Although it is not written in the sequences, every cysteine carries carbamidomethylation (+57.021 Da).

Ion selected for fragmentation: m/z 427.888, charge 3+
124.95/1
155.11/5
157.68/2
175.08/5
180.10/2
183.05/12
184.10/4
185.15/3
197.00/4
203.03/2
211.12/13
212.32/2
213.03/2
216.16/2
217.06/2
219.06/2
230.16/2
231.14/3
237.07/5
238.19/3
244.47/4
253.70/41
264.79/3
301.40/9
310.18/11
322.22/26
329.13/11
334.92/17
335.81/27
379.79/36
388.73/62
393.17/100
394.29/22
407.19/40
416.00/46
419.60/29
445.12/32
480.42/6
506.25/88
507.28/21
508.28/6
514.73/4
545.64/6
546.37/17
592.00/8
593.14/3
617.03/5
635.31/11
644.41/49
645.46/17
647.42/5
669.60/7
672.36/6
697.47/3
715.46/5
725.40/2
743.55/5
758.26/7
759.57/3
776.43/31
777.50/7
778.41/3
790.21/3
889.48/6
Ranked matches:
  [Delta:H(2)C(2)]-VKYETELAM[Oxidation]R	65%
Peak identities: 175.08 y1, 322.22 y2, 393.17 y3, 506.25 y4, 253.70 y4++, 635.31 y5, 514.73 y8++, 546.37 b4, 647.42 b5, 776.43 b6, 388.73 b6++, 889.48 b7, 445.12 b7++, 379.79 b6-H2O++, 394.29 y3 isotope, 507.28 y4 isotope, 777.50 b6 isotope

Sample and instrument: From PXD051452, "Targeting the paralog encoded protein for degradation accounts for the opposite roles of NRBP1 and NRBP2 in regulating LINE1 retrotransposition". Biological source: Homo sapiens. Conditions of this sample: strain: MCF-7; material: cells; extract: immunoprecipitate, in-gel trypsin digest. Peptides were generated by digestion with trypsin. Low-resolution MS/MS; allow 0.5 m/z on fragment masses.